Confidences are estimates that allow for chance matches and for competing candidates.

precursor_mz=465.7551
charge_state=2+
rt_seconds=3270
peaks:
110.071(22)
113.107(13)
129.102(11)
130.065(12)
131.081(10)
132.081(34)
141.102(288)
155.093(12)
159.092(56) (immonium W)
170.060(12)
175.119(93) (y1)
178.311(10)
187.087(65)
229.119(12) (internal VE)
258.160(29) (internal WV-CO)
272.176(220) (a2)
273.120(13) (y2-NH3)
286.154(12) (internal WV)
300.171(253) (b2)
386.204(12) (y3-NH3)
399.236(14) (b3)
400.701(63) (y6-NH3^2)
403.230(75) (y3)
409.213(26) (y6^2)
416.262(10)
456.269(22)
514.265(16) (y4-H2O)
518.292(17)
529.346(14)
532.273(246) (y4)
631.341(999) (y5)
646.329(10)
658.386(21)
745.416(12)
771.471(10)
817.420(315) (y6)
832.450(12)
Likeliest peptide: IWVEIDR (confident)
Molecular formula: C43H67N11O12
Calculated mass: 929.4971 Da
Error: -1.5 ppm
Explained intensity: 80%
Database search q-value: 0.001
Protein match: BY PROTMAP: gi|472588370|gb|EMS25842.1| kinase-related protein [Rhodosporidium toruloides NP11] gi|647396161|emb|CDR38184.1| RHTO0S03e05314g1_1 [Rhodosporidium toruloides] (FGENESH: predicted gene_1.648, A0A0K3C863)
Location: 187-193

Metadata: Species listed for the study: Yarrowia lipolytica and Rhodotorula toruloides. The study tests whether lipid accumulation in nitrogen- or phosphorus-limited oleaginous yeasts comes from higher lipid biosynthetic flux or from less dilution by growth, using 13C-glucose tracing and quantitative proteomics in Rhodotorula toruloides and Yarrowia lipolytica. These runs are label-free, absolute-quantification proteomics of R. toruloides lysate spiked with the UPS2 standard and fractionated by reverse-phase HPLC. Sample conditions: strain: IFO0880; material: cells; method: label-free data-dependent acquisition, Orbitrap Fusion Lumos. The enzyme used for digestion was trypsin. Method used for fragmentation: HCD.